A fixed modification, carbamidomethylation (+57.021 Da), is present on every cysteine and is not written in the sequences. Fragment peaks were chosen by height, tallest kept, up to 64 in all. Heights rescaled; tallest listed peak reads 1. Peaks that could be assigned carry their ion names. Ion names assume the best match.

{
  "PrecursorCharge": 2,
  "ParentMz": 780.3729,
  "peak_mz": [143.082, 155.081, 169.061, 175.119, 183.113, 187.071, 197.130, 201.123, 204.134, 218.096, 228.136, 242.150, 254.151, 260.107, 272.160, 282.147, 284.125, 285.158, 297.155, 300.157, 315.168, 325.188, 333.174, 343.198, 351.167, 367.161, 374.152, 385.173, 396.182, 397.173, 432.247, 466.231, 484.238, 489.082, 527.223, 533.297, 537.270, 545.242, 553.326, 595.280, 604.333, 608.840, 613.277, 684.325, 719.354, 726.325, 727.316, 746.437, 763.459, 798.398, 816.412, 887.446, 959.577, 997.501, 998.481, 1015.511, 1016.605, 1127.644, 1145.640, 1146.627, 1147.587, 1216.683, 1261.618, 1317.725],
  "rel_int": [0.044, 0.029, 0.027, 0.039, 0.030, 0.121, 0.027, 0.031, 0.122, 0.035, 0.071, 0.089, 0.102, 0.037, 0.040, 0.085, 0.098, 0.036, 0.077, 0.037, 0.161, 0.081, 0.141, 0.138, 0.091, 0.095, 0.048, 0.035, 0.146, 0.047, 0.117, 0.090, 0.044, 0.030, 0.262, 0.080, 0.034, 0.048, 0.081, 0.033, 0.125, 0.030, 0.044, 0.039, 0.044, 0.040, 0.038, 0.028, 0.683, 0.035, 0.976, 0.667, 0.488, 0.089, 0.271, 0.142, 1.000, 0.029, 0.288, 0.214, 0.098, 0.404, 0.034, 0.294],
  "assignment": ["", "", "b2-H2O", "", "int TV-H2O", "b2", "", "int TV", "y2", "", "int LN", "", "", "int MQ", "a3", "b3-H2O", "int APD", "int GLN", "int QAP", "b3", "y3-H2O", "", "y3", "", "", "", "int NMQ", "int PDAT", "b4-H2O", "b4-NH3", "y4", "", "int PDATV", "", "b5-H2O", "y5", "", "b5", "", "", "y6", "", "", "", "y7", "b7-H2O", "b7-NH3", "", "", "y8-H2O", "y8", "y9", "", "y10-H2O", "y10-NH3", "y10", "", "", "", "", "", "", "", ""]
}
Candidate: EGLNMQAPDATVEGK
Confidence: 0.99
Other possibilities: n/a
Monoisotopic mass: 1558.7297 Da
Explained intensity: 48%
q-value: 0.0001
Observed mass: 1558.731 Da
Residues the ladder does not order: E1-G2, N4-M5, G14-K15

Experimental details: Organisms in this study: Spodoptera frugiperda and Trichoplusia ni. Sample details: strain: High Five; material: cells; extract: tryptic peptides, high pH reversed-phase prefractionated; method: MaxQuant Andromeda peak list, HCD FTMS. The protease used was trypsin. Peaks come from MaxQuant's processed lists, in which most multiply charged fragments are given as 1+.